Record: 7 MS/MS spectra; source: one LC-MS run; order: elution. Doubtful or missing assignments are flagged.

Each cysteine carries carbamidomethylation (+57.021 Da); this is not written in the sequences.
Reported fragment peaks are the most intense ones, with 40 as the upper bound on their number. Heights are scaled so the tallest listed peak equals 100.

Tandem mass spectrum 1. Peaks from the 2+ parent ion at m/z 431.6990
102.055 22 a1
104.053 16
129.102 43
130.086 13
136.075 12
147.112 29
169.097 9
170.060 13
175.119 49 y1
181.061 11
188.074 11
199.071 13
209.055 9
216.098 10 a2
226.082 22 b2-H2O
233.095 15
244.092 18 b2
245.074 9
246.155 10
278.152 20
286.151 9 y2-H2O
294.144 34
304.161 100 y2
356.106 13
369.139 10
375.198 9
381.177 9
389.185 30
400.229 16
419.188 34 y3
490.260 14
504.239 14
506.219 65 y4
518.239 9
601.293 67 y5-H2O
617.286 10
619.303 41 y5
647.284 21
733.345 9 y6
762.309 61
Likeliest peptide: ENLSDER
Confidence: high
Runners-up: none
Calculated monoisotopic mass: 861.3828 Da

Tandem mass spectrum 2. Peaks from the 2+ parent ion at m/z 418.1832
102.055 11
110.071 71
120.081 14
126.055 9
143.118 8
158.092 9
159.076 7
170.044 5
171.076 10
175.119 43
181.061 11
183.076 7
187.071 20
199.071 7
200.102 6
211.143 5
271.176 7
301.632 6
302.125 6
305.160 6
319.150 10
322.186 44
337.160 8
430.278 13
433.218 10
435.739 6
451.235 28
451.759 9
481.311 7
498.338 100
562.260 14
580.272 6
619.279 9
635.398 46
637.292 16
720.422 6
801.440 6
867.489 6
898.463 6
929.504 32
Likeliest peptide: unknown

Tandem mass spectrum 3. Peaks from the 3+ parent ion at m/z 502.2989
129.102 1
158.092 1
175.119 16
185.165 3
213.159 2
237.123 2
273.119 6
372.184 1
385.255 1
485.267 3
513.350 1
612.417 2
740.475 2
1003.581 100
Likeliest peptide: not identified

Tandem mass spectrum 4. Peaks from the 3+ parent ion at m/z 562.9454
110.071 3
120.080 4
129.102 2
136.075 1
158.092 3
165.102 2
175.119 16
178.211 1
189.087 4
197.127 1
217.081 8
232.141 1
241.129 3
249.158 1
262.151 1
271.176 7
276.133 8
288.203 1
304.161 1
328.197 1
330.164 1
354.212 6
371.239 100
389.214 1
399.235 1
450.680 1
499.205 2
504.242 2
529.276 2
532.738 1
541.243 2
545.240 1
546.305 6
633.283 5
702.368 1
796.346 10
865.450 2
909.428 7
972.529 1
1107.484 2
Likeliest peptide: no peptide assigned

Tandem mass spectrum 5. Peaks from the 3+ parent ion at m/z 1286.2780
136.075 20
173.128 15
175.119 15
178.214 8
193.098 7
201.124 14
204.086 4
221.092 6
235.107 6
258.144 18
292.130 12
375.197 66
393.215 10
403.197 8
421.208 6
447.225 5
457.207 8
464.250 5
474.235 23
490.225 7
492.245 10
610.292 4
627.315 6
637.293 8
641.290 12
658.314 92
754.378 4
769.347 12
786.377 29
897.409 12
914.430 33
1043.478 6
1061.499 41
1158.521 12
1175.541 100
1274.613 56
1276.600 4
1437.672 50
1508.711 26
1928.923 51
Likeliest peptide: none found

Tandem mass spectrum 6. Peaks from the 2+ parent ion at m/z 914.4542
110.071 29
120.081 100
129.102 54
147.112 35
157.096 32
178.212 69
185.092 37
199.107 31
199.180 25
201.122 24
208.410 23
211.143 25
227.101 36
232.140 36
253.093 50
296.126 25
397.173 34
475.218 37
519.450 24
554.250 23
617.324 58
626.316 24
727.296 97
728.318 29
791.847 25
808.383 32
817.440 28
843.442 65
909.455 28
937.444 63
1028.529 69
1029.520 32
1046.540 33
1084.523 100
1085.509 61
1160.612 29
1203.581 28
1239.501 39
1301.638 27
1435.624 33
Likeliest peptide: unknown

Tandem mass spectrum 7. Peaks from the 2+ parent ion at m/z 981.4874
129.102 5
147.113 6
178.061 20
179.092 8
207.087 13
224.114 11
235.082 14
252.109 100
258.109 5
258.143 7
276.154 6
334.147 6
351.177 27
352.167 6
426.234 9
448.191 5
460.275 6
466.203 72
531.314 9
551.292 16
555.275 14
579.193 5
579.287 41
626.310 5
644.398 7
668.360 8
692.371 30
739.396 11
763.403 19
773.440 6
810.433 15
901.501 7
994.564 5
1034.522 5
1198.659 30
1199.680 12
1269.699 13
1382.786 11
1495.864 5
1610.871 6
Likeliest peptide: unassigned

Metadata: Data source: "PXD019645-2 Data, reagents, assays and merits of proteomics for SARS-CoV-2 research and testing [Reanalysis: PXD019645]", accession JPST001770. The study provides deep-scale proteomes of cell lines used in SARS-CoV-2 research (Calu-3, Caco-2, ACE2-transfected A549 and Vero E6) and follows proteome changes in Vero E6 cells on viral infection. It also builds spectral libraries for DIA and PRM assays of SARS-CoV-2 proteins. The protease used was trypsin. Acquired on Orbitrap Fusion Lumos.